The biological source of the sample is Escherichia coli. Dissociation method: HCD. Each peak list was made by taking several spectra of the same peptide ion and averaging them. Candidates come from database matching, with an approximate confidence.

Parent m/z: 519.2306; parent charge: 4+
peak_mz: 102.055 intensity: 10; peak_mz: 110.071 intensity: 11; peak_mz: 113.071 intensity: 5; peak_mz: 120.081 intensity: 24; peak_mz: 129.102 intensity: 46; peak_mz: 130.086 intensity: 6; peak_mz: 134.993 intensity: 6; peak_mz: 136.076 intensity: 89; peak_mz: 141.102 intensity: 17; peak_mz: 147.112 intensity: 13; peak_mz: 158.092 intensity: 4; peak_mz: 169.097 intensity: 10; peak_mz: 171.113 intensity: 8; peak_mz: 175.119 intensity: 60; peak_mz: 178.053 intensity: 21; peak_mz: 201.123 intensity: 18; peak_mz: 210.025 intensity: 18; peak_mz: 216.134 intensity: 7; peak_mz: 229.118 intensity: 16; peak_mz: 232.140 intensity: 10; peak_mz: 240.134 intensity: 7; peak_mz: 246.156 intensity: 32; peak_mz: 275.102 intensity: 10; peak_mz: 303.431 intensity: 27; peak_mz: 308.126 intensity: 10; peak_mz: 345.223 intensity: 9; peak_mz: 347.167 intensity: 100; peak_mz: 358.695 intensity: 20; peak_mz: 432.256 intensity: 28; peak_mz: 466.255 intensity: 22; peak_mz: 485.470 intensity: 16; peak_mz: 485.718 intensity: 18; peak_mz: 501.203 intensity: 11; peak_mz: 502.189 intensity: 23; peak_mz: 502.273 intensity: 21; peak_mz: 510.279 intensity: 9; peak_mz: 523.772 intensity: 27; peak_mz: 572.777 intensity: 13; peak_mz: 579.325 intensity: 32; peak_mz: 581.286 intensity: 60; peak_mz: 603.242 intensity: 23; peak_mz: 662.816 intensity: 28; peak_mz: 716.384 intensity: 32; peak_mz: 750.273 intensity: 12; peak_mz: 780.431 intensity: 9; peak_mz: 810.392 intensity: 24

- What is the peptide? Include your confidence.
  - APTM(ox)GEM(ox)YN(deam)DSKHFSIGR [99%]

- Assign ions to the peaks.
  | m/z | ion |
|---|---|
| 175.119 | y(1) |
| 232.140 | y(2) |
| 345.223 | y(3) |
| 432.256 | y(4) |
| 579.325 | y(5) |
| 716.384 | y(6) |
| 358.695 | y(6)++ |
| 466.255 | y(8)++ |
| 523.772 | y(9)++ |
| 581.286 | y(10)++ |
| 662.816 | y(11)++ |
| 169.097 | b(2) |
| 603.242 | b(6) |
| 750.273 | b(7) |
| 158.092 | y(1)-NH3 |
| 572.777 | y(10)-NH3++ |
| 141.102 | a(2) |
| 171.113 | int IG |
| 201.123 | int SI |
| 216.134 | int SK |
| 102.055 | E immonium |
| 110.071 | H immonium |
| 120.081 | F immonium |
| 136.076 | Y immonium |